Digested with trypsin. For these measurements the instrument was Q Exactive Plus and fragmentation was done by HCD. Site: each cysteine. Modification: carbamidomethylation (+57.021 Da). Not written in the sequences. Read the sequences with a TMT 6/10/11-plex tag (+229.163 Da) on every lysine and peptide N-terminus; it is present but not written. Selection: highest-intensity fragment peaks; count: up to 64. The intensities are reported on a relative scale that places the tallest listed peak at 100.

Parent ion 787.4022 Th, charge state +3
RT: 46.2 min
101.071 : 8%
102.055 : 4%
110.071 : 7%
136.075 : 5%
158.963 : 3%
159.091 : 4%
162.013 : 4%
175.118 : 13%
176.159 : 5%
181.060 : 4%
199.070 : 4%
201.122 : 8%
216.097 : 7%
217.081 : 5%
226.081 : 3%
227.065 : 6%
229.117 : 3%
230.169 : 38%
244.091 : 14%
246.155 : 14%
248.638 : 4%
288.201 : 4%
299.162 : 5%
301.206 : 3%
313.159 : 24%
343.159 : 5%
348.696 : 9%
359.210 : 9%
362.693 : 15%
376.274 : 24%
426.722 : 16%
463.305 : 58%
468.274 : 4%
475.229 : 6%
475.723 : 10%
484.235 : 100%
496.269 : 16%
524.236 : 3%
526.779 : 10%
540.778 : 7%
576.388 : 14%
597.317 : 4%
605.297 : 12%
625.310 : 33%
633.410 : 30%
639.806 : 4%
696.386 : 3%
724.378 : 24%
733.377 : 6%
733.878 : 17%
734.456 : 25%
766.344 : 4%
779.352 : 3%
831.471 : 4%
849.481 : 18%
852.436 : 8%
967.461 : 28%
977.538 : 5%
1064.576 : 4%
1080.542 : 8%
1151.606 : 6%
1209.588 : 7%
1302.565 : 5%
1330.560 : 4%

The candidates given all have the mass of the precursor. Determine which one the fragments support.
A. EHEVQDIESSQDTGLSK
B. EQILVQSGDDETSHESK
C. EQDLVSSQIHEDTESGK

A
Matched b and y fragment ions: 24 for A, 3 for B and 2 for C.

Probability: 99%
Assigned peaks: 101.071 (immonium Q); 102.055 (immonium E); 110.071 (immonium H); 199.070 (int(ES-H2O)); 201.122 (int(LS)); 216.097 (int(SQ)); 217.081 (int(ES)); 229.117 (int(EV)); 230.169 (whole tag); 244.091 (int(QD)); 248.638 (b2++); 313.159 (b3++); 343.159 (int(VQD)); 359.210 (b1); 362.693 (b4++); 376.274 (y1); 426.722 (b5++); 463.305 (y2); 468.274 (a2); 475.229 (b6-H2O++); 475.723 (b6-NH3++); 484.235 (b6++); 496.269 (b2); 540.778 (b7++); 576.388 (y3); 597.317 (a3); 605.297 (b8++); 625.310 (b3); 633.410 (y4); 639.806 (b9-H2O++); 696.386 (a4); 724.378 (b4); 734.456 (y5); 831.471 (y6-H2O); 849.481 (y6); 852.436 (b5); 967.461 (b6); 977.538 (y7); 1064.576 (y8); 1080.542 (b7); 1151.606 (y9); 1209.588 (b8)